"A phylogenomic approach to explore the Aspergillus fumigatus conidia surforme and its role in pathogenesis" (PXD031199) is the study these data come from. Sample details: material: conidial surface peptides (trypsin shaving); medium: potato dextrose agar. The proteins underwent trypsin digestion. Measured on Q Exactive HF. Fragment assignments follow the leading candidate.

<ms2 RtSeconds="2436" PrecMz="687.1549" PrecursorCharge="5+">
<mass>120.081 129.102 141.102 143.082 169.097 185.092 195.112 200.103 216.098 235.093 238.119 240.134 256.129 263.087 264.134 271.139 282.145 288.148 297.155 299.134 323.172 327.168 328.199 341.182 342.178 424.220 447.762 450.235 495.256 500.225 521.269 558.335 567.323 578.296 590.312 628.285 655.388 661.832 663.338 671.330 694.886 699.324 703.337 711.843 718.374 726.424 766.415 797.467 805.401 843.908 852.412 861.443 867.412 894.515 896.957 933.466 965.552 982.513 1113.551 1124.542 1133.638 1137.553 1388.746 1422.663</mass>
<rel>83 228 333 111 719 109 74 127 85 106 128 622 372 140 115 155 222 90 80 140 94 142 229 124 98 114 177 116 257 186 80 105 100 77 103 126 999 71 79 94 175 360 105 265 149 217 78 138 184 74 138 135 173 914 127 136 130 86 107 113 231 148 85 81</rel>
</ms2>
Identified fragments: 655.388 y6, 894.515 y9, 169.097 AP internal, 240.134 APA internal, 256.129 SPA internal, 699.324 b6, 141.102 AP-CO internal, 711.843 b13²⁺, 495.256 PASPAA internal, 1133.638 y12, 328.199 y6²⁺, 129.102 y1-H2O, 282.145 PPS internal, 726.424 y7, 500.225 b4, 447.762 y9²⁺, 694.886 y15²⁺, 867.412 b8, 327.168 SPAA internal, 299.134 PSN internal, 797.467 y8, 852.412 b16²⁺, 965.552 y10, 238.119 SPA-H2O internal, 200.103 QA internal, 628.285 b5, 341.182 PAAT internal, 450.235 PPSPA internal, 264.134 PPS-H2O internal, 424.220 PSPAA internal, 1124.542 b10, 143.082 AA internal, 185.092 PS internal, 558.335 y5, 703.337 b13-NH3²⁺, 567.323 y12²⁺, 671.330 a6, 288.148 b2, 1388.746 y15, 1422.663 b13, 297.155 QAP internal, 521.269 PPSPAA internal, 195.112 PP internal, 843.908 b16-NH3²⁺
Peptide: MRPDQAPAKEPSNPPSPAATPASPAAPAAPASRPK [90%]
PTMs: none; Chemical formula: C148H239N45O47S; Error: -1.0 ppm; Share of listed intensity explained: 81%; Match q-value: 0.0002; Precursor neutral mass: 3430.738 Da; Stretches of unproven order: M1-R2, P3-D4, P7-A8, K9-E10, P11-N13, P14-S16, P17-T20, P21-S23, P24-A25, A31-K35